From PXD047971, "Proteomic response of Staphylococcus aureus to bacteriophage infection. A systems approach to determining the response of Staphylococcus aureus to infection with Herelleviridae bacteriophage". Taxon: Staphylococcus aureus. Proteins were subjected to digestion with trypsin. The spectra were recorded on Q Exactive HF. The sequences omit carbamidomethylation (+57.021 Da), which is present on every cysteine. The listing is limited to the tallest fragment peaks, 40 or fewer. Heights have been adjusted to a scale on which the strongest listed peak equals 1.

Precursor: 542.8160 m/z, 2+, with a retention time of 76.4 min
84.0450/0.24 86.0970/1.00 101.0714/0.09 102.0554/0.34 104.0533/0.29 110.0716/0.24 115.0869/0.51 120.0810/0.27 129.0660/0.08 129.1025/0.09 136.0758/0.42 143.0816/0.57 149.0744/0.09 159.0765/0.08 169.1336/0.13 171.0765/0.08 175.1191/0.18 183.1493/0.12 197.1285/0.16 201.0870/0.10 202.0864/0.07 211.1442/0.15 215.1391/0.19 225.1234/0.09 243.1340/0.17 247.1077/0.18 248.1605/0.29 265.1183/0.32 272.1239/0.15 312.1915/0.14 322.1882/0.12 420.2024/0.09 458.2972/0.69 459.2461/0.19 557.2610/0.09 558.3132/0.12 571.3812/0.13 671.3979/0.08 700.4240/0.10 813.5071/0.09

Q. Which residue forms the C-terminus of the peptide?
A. Lysine [K].

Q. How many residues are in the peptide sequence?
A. 10 residues long.

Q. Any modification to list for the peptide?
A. No modifications to list.

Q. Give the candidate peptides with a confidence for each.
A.
1) AAELELPLTK, high

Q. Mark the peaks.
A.
248.1605	y2
458.2972	y4
571.3812	y5
700.4240	y6
813.5071	y7
143.0816	b2
272.1239	b3
129.1025	y1-H2O
115.0869	a2
183.1493	int(LP-CO)
197.1285	int(LT-H2O)
201.0870	int(AE)
211.1442	int(LP)
215.1391	int(LT)
225.1234	int(EL-H2O)
243.1340	int(EL)
312.1915	int(PLT)
84.0450	immonium E-H2O
86.0970	immonium L/I
102.0554	immonium E